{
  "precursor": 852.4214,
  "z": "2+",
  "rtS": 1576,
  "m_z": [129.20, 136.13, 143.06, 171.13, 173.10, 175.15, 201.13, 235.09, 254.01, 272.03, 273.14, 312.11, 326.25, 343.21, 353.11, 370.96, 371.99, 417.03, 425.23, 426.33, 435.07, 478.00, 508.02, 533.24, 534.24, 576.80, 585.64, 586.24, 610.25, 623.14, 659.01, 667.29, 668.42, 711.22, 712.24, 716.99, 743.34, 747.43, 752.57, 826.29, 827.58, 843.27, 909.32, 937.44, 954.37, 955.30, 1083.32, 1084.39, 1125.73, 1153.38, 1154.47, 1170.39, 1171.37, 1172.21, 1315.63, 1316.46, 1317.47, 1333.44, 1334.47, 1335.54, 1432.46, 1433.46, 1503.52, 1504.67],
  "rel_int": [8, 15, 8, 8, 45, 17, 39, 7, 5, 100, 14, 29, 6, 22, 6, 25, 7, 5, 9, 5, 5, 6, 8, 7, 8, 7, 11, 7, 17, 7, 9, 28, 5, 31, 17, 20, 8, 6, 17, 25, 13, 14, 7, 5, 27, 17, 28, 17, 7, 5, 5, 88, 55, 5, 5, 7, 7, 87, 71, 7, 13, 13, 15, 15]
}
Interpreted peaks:
y1 +R	175.15
y2 +H	312.11
y3 +I	425.23
y5 +GQ	610.25
y6 +T	711.22
y7 +D	826.29
y8 +Q	954.37
y9 +E	1083.32
y10 +S	1170.39
y10 2+	585.64
y11 +Y	1333.44
y11 2+	667.29
y12 +V	1432.46
y12 2+	716.99
y13 +A	1503.52
y13 2+	752.57
b2 +TV	201.13
b3 +A	272.03
b4 +V	370.96
b5 +Y	534.24
y8-NH3	937.44
y9-H2O 2+	533.24
y10-NH3	1153.38
y11-H2O	1315.63
y11-NH3	1316.46
y13-H2O 2+	743.34
b3-H2O	254.01
b4-H2O	353.11
a2	173.10
a4	343.21
parent-H2O 2+	843.27
Y immonium	136.13
b4 13C	371.99
y6 13C	712.24
y8 13C	955.30
y9 13C	1084.39
y10 13C	1171.37
y11-NH3 13C	1317.47
y11 13C	1334.47
y12 13C	1433.46
y13 13C	1504.67
Likeliest peptide: TVAVYSEQDTGQIHR
Certainty: almost certain
Other possibilities: none in contention
Modifications: none; Elemental formula: C72H114N22O26; Precursor mass error: +0.5 ppm; Residues whose order the peaks leave open: T1-V2, G11-Q12

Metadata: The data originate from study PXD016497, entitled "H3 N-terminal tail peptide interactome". Taxon: Xenopus laevis. Sample conditions: material: egg extract; extract: biotinylated H3.3 N-terminal tail peptide pull-down, streptavidin beads. Cleavage enzyme: trypsin. Fragmentation by HCD; spectra measured on Orbitrap Fusion. Expect fragment mass errors of up to 0.5 m/z.